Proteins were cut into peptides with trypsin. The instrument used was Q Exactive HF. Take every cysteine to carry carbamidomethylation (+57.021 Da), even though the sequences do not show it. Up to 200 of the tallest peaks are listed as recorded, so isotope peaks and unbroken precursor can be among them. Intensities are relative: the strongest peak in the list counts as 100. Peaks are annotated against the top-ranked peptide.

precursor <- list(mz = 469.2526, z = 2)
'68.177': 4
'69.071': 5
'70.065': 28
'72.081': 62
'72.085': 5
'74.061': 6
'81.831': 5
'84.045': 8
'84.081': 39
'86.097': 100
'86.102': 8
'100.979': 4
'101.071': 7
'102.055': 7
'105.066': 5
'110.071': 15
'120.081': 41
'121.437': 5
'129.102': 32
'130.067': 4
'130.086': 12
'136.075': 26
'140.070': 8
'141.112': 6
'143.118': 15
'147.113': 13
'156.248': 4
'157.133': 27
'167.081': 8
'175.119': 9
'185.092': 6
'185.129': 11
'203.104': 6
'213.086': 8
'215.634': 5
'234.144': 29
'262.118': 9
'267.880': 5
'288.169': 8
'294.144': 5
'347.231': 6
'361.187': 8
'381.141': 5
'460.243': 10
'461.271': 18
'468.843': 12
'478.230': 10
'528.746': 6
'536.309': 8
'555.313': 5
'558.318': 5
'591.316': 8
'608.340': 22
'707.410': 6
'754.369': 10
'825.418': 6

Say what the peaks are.
y1 +K = 147.113, y2 +S = 234.144, y3 +I = 347.231, y4 +N = 461.271, y5 +F = 608.340, y6 +V = 707.410, y1-H2O = 129.102, y1-NH3 = 130.086, y5-NH3 = 591.316, b2-H2O = 213.086, a1 = 102.055, a2 = 203.104, parent-H2O²⁺ = 460.243, internal FN = 262.118, internal VFN = 361.187, V immonium = 72.081, T immonium = 74.061, E-H2O immonium = 84.045, K-NH3 immonium = 84.081, L/I immonium = 86.097, F immonium = 120.081

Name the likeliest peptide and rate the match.
* ETVFNISK [0.99]

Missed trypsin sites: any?
None were missed.